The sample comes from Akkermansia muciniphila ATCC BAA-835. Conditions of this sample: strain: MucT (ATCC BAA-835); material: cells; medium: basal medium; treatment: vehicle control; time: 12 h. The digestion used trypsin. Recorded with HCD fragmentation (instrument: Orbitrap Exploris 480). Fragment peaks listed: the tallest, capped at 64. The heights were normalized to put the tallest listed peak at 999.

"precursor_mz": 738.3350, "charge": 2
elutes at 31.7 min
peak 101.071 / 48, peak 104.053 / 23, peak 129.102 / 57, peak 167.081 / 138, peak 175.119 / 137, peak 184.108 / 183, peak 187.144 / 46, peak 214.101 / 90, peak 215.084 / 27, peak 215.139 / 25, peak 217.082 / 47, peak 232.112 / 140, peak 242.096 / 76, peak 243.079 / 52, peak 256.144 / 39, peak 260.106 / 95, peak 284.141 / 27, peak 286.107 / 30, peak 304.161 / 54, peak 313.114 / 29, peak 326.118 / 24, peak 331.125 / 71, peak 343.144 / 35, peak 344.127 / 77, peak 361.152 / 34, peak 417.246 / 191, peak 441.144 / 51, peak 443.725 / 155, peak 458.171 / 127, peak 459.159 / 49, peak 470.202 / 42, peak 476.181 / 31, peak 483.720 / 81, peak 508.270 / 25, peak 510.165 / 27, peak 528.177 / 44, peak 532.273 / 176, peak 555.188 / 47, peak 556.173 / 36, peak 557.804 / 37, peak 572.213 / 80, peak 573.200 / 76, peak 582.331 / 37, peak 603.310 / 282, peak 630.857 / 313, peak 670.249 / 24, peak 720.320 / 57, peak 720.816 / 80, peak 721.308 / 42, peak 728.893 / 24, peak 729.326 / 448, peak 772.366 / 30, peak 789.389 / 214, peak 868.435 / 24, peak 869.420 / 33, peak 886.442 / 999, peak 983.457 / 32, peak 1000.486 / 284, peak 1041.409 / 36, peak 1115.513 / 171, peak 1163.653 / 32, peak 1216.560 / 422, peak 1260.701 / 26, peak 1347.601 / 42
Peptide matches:
1) QMTDNPWADIER (99%)
Elemental formula: C62H94N18O22S
Mass error: +3.0 ppm
Matched intensity: 76%
Protein match: 30S ribosomal protein S1 (Amuc_0247, B2UME1)
Location: 255-266
Taxon: Akkermansia muciniphila
Order not shown by the fragments: none
Peak identities: 101.071 a1 | 104.053 immonium M | 175.119 y1 | 217.082 int TD | 232.112 a2 | 242.096 b2-H2O | 243.079 b2-NH3 | 256.144 int PW-CO | 260.106 b2 | 284.141 int PW | 304.161 y2 | 313.114 int TDN-H2O | 331.125 int TDN | 343.144 b3-H2O | 344.127 b3-NH3 | 361.152 b3 | 417.246 y3 | 443.725 y7++ | 458.171 b4-H2O | 459.159 b4-NH3 | 470.202 int PWAD | 476.181 b4 | 532.273 y4 | 572.213 b5-H2O | 573.200 b5-NH3 | 603.310 y5 | 670.249 b6-NH3 | 729.326 prec-H2O++ | 772.366 y6-NH3 | 789.389 y6 | 868.435 y7-H2O | 869.420 y7-NH3 | 886.442 y7 | 983.457 y8-NH3 | 1000.486 y8 | 1041.409 b9-H2O | 1115.513 y9 | 1216.560 y10 | 1347.601 y11